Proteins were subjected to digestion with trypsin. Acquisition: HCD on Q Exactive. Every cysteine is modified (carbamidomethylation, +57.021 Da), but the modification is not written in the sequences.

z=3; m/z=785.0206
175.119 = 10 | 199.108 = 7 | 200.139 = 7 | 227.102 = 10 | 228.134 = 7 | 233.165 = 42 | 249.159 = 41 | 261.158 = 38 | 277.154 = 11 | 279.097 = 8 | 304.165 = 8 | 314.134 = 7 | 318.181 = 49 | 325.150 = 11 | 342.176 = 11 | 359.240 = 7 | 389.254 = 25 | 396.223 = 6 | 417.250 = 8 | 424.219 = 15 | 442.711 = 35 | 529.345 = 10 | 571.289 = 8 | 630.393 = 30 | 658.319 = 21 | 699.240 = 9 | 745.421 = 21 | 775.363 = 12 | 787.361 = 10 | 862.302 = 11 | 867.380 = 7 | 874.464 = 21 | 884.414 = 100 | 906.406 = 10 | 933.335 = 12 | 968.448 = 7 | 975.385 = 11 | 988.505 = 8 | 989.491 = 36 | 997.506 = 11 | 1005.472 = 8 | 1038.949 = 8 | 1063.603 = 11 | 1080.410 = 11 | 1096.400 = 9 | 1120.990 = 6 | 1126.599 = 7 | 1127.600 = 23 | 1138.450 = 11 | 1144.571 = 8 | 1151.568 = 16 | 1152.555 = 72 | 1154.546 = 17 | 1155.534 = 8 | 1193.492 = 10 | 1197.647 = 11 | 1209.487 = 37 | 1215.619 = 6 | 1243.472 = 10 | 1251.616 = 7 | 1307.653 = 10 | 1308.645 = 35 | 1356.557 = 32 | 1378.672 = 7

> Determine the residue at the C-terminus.
It is lysine (K).

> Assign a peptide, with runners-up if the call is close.
1. IYDADMHEYAFLPESFYNK (prob. 99%)

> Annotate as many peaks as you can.
* 249.159 = a2
* 261.158 = y2
* 277.154 = b2
* 314.134 = int(PES)
* 424.219 = y3
* 442.711 = y7++
* 571.289 = y4
* 658.319 = y5
* 787.361 = y6
* 867.380 = y7-NH3
* 884.414 = y7
* 975.385 = b8
* 997.506 = y8
* 1038.949 = y17++
* 1138.450 = b9
* 1144.571 = y9
* 1209.487 = b10
* 1215.619 = y10
* 1356.557 = b11
* 1378.672 = y11